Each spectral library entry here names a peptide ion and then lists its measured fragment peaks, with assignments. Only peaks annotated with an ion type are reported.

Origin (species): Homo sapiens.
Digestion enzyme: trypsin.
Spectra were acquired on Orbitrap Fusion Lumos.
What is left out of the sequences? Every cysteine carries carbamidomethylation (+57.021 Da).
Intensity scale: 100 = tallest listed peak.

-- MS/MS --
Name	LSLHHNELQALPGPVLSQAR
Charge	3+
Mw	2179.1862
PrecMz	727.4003
ProductMz Height Annotation
924.5262 100 y9
959.5084 44 b18-NH3 2+
536.7790 23 b9 2+
175.1181 19 y1
572.2986 19 b10 2+
944.4944 16 b8
827.4719 15 y8
1143.5769 14 b10
462.7668 13 y9 2+
770.4471 10 y7
1256.6622 9 b11
246.1557 8 y2
574.3293 8 y5
416.2091 8 b7 2+
351.2021 7 internal PGPV
472.7500 7 b8 2+
Assignment confidence: 99%